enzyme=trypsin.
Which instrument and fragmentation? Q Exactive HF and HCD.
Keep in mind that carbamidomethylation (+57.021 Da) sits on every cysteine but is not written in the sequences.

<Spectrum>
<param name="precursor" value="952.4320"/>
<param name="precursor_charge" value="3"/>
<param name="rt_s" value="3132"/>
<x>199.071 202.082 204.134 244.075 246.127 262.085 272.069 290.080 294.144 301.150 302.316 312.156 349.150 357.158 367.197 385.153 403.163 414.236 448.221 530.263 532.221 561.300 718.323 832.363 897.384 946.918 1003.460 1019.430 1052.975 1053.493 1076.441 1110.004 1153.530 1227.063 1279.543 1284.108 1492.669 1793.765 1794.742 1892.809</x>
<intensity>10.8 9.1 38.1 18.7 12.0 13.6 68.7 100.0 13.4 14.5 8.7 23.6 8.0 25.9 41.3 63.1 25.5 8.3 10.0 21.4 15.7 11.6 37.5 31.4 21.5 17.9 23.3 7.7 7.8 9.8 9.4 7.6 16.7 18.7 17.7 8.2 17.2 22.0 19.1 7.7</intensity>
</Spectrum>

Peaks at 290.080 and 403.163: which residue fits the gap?
The difference is 113.083, which corresponds to leucine or isoleucine (L/I), residue mass 113.084.

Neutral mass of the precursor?
With 1.00728 as the proton mass, (m/z − 1.00728) × 3 = 2854.274 Da.

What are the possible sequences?
ECIFSNVLVGEDGRPYWDGMYYGK
Reliability: firm

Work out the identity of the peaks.
202.082 [SN internal], 204.134 [y2+], 262.085 [a2+], 272.069 [b2-H2O+], 290.080 [b2+], 301.150 [SNV internal], 349.150 [FSN internal], 367.197 [y3+], 385.153 [b3-H2O+], 403.163 [b3+], 414.236 [SNVL internal], 448.221 [FSNV internal], 530.263 [y4+], 532.221 [b4-H2O+], 718.323 [y6+], 832.363 [b7-H2O+], 897.384 [y15++], 946.918 [y16++], 1003.460 [y17++], 1019.430 [y8+], 1110.004 [y19++], 1153.530 [y20++], 1227.063 [y21++], 1279.543 [y10+], 1492.669 [y12+], 1793.765 [y15+], 1892.809 [y16+]

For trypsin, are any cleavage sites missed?
Missed cleavages: none.

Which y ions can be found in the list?
y2, y3, y4, y6, y8, y10, y12, y15, y16, y17, y19, y20 and y21.